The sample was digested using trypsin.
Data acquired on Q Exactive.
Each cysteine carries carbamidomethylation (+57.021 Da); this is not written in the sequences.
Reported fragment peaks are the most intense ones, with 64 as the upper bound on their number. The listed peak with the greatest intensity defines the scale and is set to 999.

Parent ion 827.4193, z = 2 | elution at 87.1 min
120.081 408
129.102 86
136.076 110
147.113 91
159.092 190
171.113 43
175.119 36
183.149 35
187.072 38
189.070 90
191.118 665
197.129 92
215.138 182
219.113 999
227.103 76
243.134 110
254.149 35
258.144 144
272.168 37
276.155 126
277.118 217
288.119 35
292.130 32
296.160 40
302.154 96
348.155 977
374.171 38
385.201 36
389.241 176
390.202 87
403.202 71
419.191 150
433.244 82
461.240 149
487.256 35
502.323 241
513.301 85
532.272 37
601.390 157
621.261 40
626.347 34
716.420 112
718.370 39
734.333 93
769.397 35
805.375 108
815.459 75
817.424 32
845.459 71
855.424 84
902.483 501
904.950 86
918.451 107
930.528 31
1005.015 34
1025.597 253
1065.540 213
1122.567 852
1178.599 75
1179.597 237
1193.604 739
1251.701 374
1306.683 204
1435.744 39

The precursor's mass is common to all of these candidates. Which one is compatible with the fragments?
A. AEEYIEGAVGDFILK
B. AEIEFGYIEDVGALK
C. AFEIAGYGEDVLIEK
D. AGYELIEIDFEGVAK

C, i.e. AFEIAGYGEDVLIEK. A count of matched b and y ions gives 1 for A, 1 for B, 18 for C and 2 for D.

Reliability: 99%
Fragment ions:
120.08	imm. F
129.10	y1-H2O
136.08	imm. Y
147.11	y1
187.07	GE internal
191.12	a2
215.14	EI-CO internal
219.11	b2
243.13	EI internal
258.14	y2-H2O
276.16	y2
277.12	FE internal
292.13	AGY internal
348.16	b3
389.24	y3
390.20	FEI internal
433.24	a4
461.24	b4
502.32	y4
532.27	b5
601.39	y5
716.42	y6
718.37	y13²⁺
845.46	y7
902.48	y8
1065.54	y9
1122.57	y10
1193.60	y11
1306.68	y12
1435.74	y13